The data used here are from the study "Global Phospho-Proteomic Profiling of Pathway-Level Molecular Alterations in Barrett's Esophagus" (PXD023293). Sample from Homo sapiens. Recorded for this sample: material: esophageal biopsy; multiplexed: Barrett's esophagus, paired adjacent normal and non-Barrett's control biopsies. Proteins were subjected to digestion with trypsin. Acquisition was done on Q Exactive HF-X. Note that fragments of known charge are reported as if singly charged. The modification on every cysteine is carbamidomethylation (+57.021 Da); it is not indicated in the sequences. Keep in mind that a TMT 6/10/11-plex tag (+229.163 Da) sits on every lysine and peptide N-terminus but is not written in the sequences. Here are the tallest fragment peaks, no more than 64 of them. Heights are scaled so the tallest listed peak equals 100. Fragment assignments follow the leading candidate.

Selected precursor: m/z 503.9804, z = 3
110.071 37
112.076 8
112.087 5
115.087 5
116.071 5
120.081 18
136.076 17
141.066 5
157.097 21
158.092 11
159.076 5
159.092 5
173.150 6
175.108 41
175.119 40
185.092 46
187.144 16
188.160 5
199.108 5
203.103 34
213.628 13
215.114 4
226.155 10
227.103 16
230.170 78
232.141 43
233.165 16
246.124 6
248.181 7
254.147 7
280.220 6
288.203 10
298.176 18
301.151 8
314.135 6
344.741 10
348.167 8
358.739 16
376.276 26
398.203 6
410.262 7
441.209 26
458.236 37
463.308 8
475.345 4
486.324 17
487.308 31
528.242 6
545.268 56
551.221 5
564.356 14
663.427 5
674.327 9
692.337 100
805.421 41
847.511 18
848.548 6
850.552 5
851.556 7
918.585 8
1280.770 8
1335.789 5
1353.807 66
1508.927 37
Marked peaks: 376.276 = y1 +K, 463.308 = y2 +S, 564.356 = y3 +T, 663.427 = y4 +V, 358.739 = b2^2 +KE, 847.511 = b3 +M, 230.170 = intact tag
Best candidate: KEMVTSK 0.90
Chemical formula: C58[13C]12H123N12[15N]3O18S
Calculated monoisotopic mass: 1508.9205 Da
Precursor error: -0.7 ppm
Intensity explained: 14%
Bond coverage: 5 of 6
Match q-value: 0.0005
Protein match: EH domain-containing protein 4 (EHD4, Q9H223)
Location: 472-478
Precursor neutral mass: 1508.919 Da